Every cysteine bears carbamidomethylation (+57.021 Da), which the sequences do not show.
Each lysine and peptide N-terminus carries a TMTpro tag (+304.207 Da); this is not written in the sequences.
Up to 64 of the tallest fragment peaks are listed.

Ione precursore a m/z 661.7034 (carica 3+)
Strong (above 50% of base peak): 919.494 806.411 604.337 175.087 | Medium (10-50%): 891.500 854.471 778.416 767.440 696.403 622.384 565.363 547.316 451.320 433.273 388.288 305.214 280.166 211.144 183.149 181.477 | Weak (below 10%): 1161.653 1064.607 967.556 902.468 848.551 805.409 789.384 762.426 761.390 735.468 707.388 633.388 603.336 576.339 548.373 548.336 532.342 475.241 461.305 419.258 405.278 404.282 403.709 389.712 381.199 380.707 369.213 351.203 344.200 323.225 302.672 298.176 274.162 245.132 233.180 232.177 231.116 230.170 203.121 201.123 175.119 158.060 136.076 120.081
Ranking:
#1 QNGW[Oxidation]LPISAMNK	90%
Mass error: -1.1 ppm; Intensity explained: 69%
What each peak is:
806.411,b4
604.337,b3
919.494,b5
565.363,y2
451.320,y1
183.149,internal-LP-CO
778.416,a4
696.403,y3
854.471,y5
280.166,internal-PIS-H2O
305.214,whole tag
433.273,b1
891.500,a5
211.144,internal-LP
547.316,b2
767.440,y4
298.176,internal-PIS
1064.607,y7
789.384,b4-NH3
548.336,y2-NH3
576.339,a3
967.556,y6
902.468,b5-NH3
201.123,internal-IS
369.213,internal-PISA
405.278,a1

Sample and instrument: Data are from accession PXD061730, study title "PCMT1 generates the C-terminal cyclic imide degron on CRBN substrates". The study covers Homo sapiens and Mus musculus. Proteolysis: trypsin. The spectra come from Orbitrap Eclipse, and fragmentation was by HCD.